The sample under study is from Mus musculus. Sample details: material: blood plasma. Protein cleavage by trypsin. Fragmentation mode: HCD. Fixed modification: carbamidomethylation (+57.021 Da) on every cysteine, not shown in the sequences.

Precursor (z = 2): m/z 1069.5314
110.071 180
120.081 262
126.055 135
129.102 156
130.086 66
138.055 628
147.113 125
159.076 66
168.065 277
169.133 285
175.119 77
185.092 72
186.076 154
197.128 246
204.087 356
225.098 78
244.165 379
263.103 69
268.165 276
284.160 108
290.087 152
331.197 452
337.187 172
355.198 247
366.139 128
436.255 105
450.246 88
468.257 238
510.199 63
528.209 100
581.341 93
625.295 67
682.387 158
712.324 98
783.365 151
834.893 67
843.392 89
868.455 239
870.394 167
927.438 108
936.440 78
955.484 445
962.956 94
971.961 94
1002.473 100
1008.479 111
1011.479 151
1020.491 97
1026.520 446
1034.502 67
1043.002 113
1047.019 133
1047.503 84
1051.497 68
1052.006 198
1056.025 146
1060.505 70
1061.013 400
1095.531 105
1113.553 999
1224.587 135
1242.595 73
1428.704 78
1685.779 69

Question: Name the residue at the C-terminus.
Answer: It is lysine (K).

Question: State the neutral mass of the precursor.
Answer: 2137.048 Da, where the mass equals 2 times (m/z − 1.00728).

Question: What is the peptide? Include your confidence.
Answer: HAFSPVASVESASGETLHSPK
Chance of being right: 99%

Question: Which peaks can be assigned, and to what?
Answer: 110.071: imm H; 120.081: imm F; 129.102: y1-H2O; 130.086: y1-NH3; 147.113: y1; 159.076: AS internal; 169.133: PV-CO internal; 185.092: SP internal; 197.128: PV internal; 225.098: HS internal; 244.165: y2; 268.165: PVA internal; 284.160: SPV internal; 331.197: y3; 355.198: SPVA internal; 450.246: y4-H2O; 468.257: y4; 581.341: y5; 682.387: y6; 868.455: y8; 955.484: y9; 1026.520: y10; 1061.013: prec-NH3(2+); 1113.553: y11; 1224.587: y12-H2O; 1242.595: y12; 1428.704: y14